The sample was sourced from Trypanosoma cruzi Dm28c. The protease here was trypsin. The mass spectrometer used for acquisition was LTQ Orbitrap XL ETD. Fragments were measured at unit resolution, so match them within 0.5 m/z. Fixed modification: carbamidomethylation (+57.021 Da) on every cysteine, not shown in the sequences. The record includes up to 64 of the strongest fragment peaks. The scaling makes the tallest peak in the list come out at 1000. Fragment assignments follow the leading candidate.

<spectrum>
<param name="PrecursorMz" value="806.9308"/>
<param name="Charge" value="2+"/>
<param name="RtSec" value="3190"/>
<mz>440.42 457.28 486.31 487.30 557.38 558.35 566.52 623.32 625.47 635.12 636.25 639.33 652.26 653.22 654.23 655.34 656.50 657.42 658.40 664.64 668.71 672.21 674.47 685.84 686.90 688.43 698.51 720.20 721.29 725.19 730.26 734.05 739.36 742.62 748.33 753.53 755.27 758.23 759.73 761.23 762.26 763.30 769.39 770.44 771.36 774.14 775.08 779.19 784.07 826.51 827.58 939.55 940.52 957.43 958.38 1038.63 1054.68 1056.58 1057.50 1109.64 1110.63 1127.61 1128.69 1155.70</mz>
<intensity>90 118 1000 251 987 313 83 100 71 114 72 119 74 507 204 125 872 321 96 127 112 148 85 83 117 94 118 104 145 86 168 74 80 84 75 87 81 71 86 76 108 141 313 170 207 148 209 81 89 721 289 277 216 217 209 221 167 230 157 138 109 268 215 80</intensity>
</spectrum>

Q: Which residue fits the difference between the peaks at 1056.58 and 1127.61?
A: The gap is 71.03, which matches alanine (A), residue mass 71.04.

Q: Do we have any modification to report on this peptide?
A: No, nothing to report.

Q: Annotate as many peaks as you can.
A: y4 (486.31), y5 (557.38), y6 (656.50), y8 (826.51), y10 (1054.68), y11 (1155.70), y14(2+) (742.62), b9 (957.43), b10 (1056.58), b11 (1127.61), b10-H2O (1038.63), b11-H2O (1109.64), y7 or b7-H2O (769.39), y9 or b9-H2O (939.55), y4 isotope (487.30), y5 isotope (558.35), y6 isotope (657.42), y8 isotope (827.58), b10 isotope (1057.50), b11-H2O isotope (1110.63), b11 isotope (1128.69)

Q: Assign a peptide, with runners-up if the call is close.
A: EAEQTDLGIVAPTIR (near certain, 99%)

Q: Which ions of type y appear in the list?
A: y4, y5, y6, y8, y10, y11 and y14.